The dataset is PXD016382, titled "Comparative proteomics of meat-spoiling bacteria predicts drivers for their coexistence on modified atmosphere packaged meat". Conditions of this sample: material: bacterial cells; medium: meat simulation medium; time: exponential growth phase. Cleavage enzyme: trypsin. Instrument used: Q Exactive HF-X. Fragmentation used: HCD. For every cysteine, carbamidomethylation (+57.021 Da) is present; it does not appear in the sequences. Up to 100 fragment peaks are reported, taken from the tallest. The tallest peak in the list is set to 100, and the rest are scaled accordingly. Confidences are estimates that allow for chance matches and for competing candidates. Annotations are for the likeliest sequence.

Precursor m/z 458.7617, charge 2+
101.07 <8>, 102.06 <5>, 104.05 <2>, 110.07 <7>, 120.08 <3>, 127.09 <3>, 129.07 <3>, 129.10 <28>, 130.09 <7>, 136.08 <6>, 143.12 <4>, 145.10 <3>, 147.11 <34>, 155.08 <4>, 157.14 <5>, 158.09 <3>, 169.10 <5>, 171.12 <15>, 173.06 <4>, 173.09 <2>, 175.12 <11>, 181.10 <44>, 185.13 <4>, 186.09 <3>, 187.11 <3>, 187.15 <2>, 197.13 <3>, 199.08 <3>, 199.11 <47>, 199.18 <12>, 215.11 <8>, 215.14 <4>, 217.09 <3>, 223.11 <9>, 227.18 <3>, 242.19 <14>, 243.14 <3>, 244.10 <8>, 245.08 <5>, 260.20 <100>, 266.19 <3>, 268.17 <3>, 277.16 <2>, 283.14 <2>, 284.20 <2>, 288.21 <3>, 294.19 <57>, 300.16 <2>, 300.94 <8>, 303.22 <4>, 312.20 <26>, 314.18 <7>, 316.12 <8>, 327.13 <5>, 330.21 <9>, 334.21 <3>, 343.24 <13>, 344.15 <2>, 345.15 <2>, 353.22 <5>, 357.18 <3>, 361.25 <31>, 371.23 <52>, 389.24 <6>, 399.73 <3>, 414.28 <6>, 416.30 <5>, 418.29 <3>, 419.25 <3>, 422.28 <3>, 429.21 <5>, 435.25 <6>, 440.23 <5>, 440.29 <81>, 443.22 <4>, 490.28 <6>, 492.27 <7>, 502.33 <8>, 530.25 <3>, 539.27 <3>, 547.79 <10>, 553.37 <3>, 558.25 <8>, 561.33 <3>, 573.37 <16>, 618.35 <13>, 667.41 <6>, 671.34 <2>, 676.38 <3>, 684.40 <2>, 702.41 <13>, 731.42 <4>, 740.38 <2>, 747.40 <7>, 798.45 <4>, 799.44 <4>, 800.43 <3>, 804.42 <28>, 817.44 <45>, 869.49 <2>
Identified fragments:
* 102.06 = immonium E
* 129.10 = y1-H2O
* 130.09 = y1-NH3
* 147.11 = y1
* 187.11 = a2
* 215.11 = b2
* 242.19 = y2-H2O
* 260.20 = y2
* 314.18 = internal EAL
* 316.12 = internal N[+0.9840]EA
* 344.15 = b3
* 371.23 = y3-H2O
* 389.24 = y3
* 429.21 = internal N[+0.9840]EAL
* 443.22 = internal EALE
* 502.33 = y4
* 573.37 = y5
* 684.40 = y6-H2O
* 702.41 = y6
* 817.44 = y7
Possible identities:
#1 VN[+0.9840]EALEIK | 99%
Chemical formula: C40H69N9O15
Calculated monoisotopic mass: 915.4913 Da
Precursor mass error: +19.1 ppm
Intensity explained: 36%
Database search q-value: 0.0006
Protein: Large ribosomal subunit protein uL10 (rplJ, A0A1D2L463)
Organism: Brochothrix thermosphacta
Stretches of unproven order: none